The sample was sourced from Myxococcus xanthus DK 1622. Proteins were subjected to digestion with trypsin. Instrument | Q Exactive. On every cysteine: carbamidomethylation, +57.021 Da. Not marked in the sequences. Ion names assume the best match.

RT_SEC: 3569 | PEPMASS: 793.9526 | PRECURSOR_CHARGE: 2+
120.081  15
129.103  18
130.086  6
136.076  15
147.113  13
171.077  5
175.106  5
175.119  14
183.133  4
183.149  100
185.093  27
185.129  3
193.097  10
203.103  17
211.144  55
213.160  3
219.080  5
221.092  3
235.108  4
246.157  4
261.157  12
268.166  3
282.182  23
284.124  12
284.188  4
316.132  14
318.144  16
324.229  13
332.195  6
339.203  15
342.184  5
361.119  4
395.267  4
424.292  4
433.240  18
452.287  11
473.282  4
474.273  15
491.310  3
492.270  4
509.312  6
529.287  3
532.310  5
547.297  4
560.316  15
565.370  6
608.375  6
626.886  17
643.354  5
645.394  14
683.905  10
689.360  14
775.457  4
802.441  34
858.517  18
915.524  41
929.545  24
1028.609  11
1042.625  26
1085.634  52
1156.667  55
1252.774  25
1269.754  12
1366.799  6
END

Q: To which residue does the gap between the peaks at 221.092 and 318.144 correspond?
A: Subtraction gives 97.052, which matches the residue mass of proline (P) (97.053).

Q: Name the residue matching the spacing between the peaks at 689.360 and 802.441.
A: The observed gap, 113.081, agrees with the residue mass of leucine or isoleucine (L/I), 113.084.

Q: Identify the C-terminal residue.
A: Arginine, i.e. R.

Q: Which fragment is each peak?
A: 175.119 -> y1; 246.157 -> y2; 473.282 -> y4; 560.316 -> y5; 689.360 -> y6; 802.441 -> y7; 915.524 -> y8; 1028.609 -> y9; 1085.634 -> y10; 1156.667 -> y11; 1269.754 -> y12; 1366.799 -> y13; 683.905 -> y13^2; 221.092 -> b2; 318.144 -> b3; 193.097 -> a2; 282.182 -> internal PIA; 339.203 -> internal PIAG; 452.287 -> internal PIAGL; 565.370 -> internal PIAGLL; 136.076 -> immonium Y

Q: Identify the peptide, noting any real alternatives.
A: {"GYPIAGLLLESQVAR": "fairly high"}

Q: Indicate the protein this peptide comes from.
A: Organic solvent tolerance protein (MXAN_2708, Q1D8U8), residues 567 to 581.

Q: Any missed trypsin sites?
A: No missed cleavages.